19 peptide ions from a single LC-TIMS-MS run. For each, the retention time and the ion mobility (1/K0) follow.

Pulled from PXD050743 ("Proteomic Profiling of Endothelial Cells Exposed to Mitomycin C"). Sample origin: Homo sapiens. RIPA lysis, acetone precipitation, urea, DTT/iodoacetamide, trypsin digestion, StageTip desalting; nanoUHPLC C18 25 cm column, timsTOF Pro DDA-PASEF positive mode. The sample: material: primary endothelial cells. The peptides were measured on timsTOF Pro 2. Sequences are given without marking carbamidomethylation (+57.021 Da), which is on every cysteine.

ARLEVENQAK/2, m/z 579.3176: 8.0 min, 1/K0 0.927
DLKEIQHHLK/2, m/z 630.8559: 10.9 min, 1/K0 0.964
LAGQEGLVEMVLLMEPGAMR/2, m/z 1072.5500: 62.7 min, 1/K0 1.354
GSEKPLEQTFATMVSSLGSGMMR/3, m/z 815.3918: 60.4 min, 1/K0 1.078
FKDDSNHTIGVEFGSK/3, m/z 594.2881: 18.4 min, 1/K0 0.847
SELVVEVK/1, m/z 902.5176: 14.5 min, 1/K0 1.108
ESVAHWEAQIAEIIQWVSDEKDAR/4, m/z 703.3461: 62.1 min, 1/K0 0.968
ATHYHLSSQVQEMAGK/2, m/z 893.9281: 14.0 min, 1/K0 1.121
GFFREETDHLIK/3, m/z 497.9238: 23.7 min, 1/K0 0.784
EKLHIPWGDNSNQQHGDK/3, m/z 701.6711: 18.1 min, 1/K0 0.892
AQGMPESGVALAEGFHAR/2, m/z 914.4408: 31.0 min, 1/K0 1.230
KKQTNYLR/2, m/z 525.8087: 5.9 min, 1/K0 0.873
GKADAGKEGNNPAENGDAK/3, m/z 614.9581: 5.5 min, 1/K0 0.834
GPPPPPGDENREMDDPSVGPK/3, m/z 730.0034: 15.0 min, 1/K0 0.929
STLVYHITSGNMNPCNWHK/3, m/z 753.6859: 30.4 min, 1/K0 0.916
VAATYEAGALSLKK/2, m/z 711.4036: 19.8 min, 1/K0 1.064
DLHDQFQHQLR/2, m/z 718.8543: 15.4 min, 1/K0 1.018
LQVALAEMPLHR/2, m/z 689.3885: 35.8 min, 1/K0 1.038
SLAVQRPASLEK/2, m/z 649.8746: 14.6 min, 1/K0 0.978